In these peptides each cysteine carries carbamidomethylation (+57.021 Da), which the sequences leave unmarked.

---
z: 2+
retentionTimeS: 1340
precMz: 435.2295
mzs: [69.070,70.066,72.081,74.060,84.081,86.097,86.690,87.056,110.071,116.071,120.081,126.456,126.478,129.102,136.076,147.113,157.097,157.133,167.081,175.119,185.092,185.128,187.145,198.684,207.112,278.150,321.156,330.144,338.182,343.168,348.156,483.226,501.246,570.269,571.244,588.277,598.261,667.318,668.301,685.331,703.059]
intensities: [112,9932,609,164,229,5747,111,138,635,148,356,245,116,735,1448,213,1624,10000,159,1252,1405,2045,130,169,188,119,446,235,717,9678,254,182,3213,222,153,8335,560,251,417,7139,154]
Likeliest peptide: AIPSYYR
Confidence in the match: very strong
Modifications: none | Molecular formula: C41H60N10O11 | Share of listed intensity explained: 92% | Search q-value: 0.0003 | Source protein: P-loop containing nucleoside triphosphate hydrolase protein (SMACR_08099, A0A8S8ZKT5) | Position in protein: 152-158 | Taxon: Sordaria macrospora | Observed mass: 868.444 Da
Peak assignments: 70.066 immonium P, 86.097 immonium L/I, 136.076 immonium Y, 157.097 internal PS-CO, 157.133 a2+, 167.081 internal PS-H2O, 175.119 y1+, 185.092 internal PS, 185.128 b2+, 321.156 y2-NH3+, 330.144 internal PSY-H2O, 338.182 y2+, 343.168 y5++, 348.156 internal PSY, 501.246 y3+, 570.269 y4-H2O+, 588.277 y4+, 667.318 y5-H2O+, 668.301 y5-NH3+, 685.331 y5+

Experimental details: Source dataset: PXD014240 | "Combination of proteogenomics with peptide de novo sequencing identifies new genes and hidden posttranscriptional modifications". The biological source of the sample is Sordaria macrospora. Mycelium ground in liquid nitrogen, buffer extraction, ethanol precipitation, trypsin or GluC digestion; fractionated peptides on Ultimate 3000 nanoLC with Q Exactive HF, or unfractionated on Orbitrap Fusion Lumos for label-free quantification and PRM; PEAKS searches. Recorded for this sample: strain: R19027 (wild type); genotype: wild type; genome: PRJNA391581; material: mycelium; time: 7 days; medium: BMM liquid medium; method: trypsin digestion, pH 8. The protease here was trypsin.